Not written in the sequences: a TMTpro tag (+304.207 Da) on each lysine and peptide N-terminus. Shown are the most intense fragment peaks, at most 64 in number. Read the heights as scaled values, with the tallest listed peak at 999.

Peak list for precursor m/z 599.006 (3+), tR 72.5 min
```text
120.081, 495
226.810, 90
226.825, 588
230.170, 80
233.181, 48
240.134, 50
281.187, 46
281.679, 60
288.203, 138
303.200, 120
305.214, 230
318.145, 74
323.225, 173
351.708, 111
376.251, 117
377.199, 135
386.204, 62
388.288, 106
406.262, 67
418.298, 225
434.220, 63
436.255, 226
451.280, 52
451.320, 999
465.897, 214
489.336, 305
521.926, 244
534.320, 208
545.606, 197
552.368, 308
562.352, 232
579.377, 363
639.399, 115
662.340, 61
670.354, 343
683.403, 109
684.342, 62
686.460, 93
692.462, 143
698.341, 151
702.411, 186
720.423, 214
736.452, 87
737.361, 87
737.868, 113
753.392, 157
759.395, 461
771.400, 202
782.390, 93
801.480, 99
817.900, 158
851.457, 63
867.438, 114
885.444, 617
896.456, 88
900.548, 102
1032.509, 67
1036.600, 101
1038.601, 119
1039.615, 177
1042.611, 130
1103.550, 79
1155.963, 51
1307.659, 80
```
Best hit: MYATNFALQK
Posterior probability: 99%
PTMs: only the fixed ones | Theoretical neutral mass: 1793.9995 Da | Bonds covered: 8 of 9 | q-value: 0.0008 | Neutral mass: 1793.996 Da | Stretches of unproven order: Y2-A3
Peak identities: y1 (451.320); y2 (579.377); y3 (692.462); b1 (436.255); b3 (670.354); b4 (771.400); b5 (885.444); b6 (1032.509); b7 (1103.550); y2-NH3 (562.352); y2-NH3²⁺ (281.679); b4-H2O (753.392); b5-H2O (867.438); Imm-F (120.081); tag ion (305.214)
Probable co-eluting peptide: AIPTNVHPMGWLR (3+, m/z 599.34): y2 (288.203); b2 (489.336); y5 (662.340); y6 (759.395); b5 (801.480); y7 (896.456); b6 (900.548); y11 (1307.659)

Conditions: Proteolysis: trypsin. The peptides were measured on Orbitrap Fusion Lumos.